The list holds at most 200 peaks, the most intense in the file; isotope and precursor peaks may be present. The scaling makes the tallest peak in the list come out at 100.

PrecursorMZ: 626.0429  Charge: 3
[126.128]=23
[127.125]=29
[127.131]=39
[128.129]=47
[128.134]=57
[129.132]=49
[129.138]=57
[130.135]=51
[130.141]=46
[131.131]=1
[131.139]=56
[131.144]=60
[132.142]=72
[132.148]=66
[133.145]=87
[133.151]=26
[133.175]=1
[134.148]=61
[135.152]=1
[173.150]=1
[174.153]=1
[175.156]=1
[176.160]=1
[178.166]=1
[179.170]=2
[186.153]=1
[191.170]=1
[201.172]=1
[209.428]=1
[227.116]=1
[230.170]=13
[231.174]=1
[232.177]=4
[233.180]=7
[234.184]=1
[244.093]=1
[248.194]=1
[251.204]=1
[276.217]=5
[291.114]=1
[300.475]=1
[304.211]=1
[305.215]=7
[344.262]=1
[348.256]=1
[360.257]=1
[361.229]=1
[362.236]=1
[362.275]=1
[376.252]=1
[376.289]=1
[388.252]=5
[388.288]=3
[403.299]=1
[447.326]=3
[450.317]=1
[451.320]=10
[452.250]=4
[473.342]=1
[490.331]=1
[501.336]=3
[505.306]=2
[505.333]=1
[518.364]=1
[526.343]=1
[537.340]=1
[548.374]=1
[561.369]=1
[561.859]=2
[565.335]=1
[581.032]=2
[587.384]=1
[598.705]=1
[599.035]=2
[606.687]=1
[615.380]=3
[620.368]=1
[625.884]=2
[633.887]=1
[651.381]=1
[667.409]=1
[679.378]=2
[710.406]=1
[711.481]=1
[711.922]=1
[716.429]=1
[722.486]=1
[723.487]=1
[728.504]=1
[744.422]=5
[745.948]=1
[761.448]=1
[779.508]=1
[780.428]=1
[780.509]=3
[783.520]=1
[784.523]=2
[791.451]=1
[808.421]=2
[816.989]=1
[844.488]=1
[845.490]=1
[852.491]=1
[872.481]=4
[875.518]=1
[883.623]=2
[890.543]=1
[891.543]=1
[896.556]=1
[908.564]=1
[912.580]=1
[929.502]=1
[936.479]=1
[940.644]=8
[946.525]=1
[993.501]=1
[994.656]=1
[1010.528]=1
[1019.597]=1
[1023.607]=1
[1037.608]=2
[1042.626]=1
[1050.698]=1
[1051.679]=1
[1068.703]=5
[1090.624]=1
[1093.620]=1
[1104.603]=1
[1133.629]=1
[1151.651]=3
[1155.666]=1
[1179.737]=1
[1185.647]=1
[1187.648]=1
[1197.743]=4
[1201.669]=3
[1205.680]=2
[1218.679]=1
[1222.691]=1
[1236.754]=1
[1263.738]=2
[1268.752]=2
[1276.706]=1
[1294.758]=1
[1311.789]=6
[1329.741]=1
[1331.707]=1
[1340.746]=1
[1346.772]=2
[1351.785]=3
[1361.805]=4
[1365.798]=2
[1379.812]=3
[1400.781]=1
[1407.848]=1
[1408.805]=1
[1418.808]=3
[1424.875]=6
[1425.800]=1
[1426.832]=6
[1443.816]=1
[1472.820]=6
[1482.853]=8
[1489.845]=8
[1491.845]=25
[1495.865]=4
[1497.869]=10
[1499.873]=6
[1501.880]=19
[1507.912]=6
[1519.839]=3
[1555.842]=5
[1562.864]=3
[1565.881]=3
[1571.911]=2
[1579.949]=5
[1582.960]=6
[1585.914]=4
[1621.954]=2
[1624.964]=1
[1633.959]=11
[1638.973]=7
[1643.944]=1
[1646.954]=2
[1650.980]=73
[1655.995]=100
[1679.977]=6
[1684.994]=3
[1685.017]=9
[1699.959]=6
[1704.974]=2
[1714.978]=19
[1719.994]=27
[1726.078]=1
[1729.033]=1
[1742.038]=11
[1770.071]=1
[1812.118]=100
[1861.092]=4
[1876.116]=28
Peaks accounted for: reporter ion (126.128) | reporter ion (127.125) | reporter ion (127.131) | reporter ion (128.129) | reporter ion (128.134) | reporter ion (129.132) | reporter ion (129.138) | reporter ion (130.135) | reporter ion (130.141) | reporter ion (131.131) | reporter ion (131.139) | reporter ion (131.144) | reporter ion (132.142) | reporter ion (132.148) | reporter ion (133.145) | reporter ion (133.151) | reporter ion (134.148) | reporter ion (135.152) | cleaved tag (305.215) | y1 (451.320) | b1 (452.250) | b2-CH4SO (501.336) | y4-NH3 2+ (526.343) | a2 (537.340) | b2 (565.335) | b3-CH4SO (615.380) | parent-NH3 3+ (620.368) | a3 (651.381) | b3 (679.378) | b4-CH4SO (744.422) | a4 (780.428) | b4 (808.421) | b5-CH4SO (872.481) | y2 (883.623) | b6-CH4SO (929.502) | b5 (936.479) | y3 (940.644) | b6 (993.501) | y4-H2O (1050.698) | y4-NH3 (1051.679) | y4 (1068.703) | y5-H2O (1179.737) | y5 (1197.743) | y6-NH3 (1294.758) | y6 (1311.789) | b7-CH4SO (1361.805) | y7-NH3 (1407.848) | y7 (1424.875) | b7 (1425.800) | parent (1876.116)
Sequence: [TMTpro]-M[Oxidation]LNEQGK[TMTpro]K[TMTpro] - 0.90
Molecular formula: C63[13C]21H145N15[15N]6O23S
Calculated mass: 1875.1070 Da
Share of listed intensity explained: 59%
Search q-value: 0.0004
Residues the ladder does not order: none

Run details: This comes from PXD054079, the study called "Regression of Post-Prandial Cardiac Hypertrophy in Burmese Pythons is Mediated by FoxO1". Organism: Python bivittatus. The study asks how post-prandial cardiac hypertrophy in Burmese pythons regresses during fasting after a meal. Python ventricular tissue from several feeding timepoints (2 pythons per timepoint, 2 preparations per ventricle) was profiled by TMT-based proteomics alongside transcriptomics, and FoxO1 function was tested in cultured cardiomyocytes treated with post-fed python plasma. Experimental condition: material: heart ventricle tissue; mixed: pooled feeding timepoints (TMT multiplex). Protease for the digest: trypsin. Instrument: Q Exactive HF-X. These are deconvoluted peaks, so an ion of higher charge, the precursor included, can appear at its 1+ m/z.